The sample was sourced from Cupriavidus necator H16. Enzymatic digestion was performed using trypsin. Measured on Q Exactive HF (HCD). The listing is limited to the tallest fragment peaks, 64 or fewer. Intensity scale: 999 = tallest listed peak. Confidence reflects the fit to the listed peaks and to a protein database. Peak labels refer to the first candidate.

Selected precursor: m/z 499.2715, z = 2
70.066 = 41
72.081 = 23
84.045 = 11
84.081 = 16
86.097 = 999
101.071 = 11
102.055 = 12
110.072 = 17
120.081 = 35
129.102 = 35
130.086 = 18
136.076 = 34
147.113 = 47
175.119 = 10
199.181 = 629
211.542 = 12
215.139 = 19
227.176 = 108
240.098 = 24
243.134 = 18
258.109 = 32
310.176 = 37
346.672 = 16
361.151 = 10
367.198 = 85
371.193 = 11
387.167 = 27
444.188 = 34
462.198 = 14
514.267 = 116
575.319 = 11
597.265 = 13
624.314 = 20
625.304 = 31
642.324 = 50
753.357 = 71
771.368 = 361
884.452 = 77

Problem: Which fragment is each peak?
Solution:
- 147.113: y_1
- 310.176: y_2
- 367.198: y_3
- 514.267: y_4
- 642.324: y_5
- 771.368: y_6
- 884.452: y_7
- 227.176: b_2
- 129.102: y_1-H2O
- 130.086: y_1-NH3
- 625.304: y_5-NH3
- 753.357: y_6-H2O
- 199.181: a_2
- 215.139: int IE-CO
- 240.098: int EQ-H2O
- 243.134: int IE
- 258.109: int EQ
- 371.193: int IEQ
- 462.198: int EQFG
- 84.045: imm(E-H2O)
- 84.081: imm(K-NH3)
- 86.097: imm(L/I)
- 101.071: imm(Q)
- 102.055: imm(E)
- 120.081: imm(F)
- 136.076: imm(Y)

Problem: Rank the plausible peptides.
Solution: {"LIEQFGYK": "99%"}